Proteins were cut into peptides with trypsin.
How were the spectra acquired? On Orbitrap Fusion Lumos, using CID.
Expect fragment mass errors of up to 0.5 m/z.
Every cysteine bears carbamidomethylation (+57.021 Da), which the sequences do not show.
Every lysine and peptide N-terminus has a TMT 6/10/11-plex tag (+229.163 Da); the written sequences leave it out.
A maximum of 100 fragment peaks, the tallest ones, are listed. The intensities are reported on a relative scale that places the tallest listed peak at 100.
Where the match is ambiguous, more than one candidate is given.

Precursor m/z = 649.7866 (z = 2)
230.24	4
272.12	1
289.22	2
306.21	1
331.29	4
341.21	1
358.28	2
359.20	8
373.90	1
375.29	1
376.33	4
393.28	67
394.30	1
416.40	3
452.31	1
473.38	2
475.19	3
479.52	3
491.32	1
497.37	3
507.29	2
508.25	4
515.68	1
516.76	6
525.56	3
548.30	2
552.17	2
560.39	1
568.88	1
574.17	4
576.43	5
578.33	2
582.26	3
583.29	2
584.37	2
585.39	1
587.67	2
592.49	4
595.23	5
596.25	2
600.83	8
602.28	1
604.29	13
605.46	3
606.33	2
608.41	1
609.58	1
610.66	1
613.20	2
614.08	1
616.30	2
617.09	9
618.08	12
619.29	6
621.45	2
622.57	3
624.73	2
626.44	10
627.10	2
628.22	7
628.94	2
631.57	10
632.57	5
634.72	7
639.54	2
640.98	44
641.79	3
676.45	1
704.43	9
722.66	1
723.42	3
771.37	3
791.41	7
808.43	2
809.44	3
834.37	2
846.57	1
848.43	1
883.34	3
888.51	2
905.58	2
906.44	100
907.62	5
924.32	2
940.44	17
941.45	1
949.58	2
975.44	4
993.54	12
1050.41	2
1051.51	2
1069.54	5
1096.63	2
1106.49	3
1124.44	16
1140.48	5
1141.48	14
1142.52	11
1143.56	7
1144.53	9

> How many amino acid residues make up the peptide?
Length: 9 residues.

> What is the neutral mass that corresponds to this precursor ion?
1297.559 Da [(m/z − 1.00728) × 2].

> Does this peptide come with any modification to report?
No reportable modification.

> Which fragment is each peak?
393.28: y3 +SMR, 508.25: y4 +D, 595.23: y5 +S, 723.42: y6 +Q, 883.34: y7 +C, 940.44: y8 +G, 359.20: b1 +E, 416.40: b2 +G, 576.43: b3 +C, 704.43: b4 +Q, 791.41: b5 +S, 906.44: b6 +D, 993.54: b7 +S, 1124.44: b8 +M, 888.51: b6-H2O, 975.44: b7-H2O, 1106.49: b8-H2O, 331.29: a1, 640.98: prec-H2O^2, 394.30: y3 iso1, 596.25: y5 iso1, 907.62: b6 iso1, 941.45: y8 iso1

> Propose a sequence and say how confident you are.
EGCQSDSMR
ID confidence: secure

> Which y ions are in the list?
y3, y4, y5, y6, y7 and y8.